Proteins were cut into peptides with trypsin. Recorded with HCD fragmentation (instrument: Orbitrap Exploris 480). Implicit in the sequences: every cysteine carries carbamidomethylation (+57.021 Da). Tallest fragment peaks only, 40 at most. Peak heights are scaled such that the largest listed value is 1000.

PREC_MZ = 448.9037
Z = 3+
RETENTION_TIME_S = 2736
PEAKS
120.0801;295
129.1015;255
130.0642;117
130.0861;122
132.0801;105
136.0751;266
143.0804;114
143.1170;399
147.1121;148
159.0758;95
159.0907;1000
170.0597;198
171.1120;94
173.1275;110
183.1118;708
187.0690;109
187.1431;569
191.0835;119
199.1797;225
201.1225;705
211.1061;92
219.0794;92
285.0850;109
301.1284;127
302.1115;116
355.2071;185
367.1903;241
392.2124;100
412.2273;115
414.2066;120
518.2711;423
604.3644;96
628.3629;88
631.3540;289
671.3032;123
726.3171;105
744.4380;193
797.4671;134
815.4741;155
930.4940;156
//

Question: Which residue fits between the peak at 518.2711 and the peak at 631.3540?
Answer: The gap comes to 113.0829. The residue that fits is leucine or isoleucine (L/I), residue mass 113.0841.

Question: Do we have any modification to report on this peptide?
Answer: No modification to report.

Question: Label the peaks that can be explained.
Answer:
129.1015: y1-H2O
130.0861: y1-NH3
136.0751: imm Y
147.1121: y1
159.0758: int(DA-CO)
159.0907: imm W
187.0690: int(DA)
201.1225: a2
211.1061: b2-H2O
301.1284: int(YH)
302.1115: int(WD)
355.2071: y3
518.2711: y4
631.3540: y5
744.4380: y6
815.4741: y7
930.4940: y8

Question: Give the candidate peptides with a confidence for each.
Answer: {"EVWDALIYHAK": 0.99}

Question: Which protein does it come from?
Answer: Anaphase-promoting complex subunit 2 (apc-2, P34514), residues 27 to 37.

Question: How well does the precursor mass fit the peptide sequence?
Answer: The mass error is +1.4 ppm, as the calculated m/z is 448.9031.

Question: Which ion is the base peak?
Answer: m/z 159.0907 = imm W; the immonium ion of tryptophan.

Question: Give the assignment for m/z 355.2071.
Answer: You are looking at y3 at m/z 355.2071, which corresponds to the last 3 residues (HAK), charge 1+.